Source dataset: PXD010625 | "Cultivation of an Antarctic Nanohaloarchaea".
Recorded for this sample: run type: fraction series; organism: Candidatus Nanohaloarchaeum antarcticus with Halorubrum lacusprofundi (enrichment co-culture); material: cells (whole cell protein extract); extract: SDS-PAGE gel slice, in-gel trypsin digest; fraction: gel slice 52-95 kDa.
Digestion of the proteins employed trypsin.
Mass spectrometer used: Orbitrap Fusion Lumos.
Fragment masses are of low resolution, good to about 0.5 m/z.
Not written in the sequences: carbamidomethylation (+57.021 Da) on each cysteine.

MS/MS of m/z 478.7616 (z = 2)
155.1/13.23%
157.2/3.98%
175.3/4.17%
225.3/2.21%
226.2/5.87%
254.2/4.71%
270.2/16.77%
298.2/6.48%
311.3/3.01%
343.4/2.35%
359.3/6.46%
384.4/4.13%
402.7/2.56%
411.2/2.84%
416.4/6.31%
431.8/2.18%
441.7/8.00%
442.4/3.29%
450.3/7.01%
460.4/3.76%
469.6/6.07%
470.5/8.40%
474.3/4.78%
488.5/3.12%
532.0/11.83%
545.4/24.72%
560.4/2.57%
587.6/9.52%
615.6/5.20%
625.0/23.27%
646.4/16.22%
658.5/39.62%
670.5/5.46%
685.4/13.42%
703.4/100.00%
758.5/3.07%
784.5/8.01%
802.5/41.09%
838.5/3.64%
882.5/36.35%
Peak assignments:
175.3  y1+
359.3  y3+
474.3  y4+
545.4  y5+
646.4  y6+
703.4  y7+
802.5  y8+
450.3  y9++
155.1  b2+
254.2  b3+
311.3  b4+
157.2  y1-H2O+
270.2  y2-H2O+
685.4  y7-H2O+
784.5  y8-H2O+
882.5  y9-NH3+
226.2  a3+
Peptide matches:
- GPVGTADALR: 0.99
Modified residues: none | Elemental formula: C40H69N13O14 | Monoisotopic mass: 955.5087 Da | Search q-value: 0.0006 | Order not fixed by the main ion series: A8-L9